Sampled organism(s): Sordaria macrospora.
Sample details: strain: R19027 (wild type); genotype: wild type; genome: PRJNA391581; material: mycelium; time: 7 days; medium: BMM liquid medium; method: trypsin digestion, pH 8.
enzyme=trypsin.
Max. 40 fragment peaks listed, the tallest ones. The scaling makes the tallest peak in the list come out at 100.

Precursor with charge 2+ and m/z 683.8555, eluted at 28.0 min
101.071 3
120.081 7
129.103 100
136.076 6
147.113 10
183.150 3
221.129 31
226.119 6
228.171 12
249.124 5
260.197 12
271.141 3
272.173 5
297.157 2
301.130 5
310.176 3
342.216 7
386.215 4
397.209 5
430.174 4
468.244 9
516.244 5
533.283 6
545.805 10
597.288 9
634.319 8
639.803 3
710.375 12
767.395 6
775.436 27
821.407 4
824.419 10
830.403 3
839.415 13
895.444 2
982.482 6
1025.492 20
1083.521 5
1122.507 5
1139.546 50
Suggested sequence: VKNWEIEASYK (very strong, 99%)
Chemical formula: C63H95N15O19; Monoisotopic mass: 1365.6929 Da; Precursor error: +2.6 ppm; Bond coverage: 10 of 10; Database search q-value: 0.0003; From protein: Pathogen-related protein (SMACR_04517, A0A8S8ZL41); Location: 79-89; Protein's organism: Sordaria macrospora; Neutral mass: 1365.696 Da; Order not fixed by the main ion series: none
Peak identities:
mz,ion
129.103,y1-18
136.076,Y immonium
147.113,y1
228.171,b2
310.176,y2
342.216,b3
397.209,y3
430.174,internal NWE
468.244,y4
597.288,y5
634.319,y10^2+
710.375,y6
821.407,y7-18
839.415,y7
1025.492,y8
1122.507,y9-17
1139.546,y9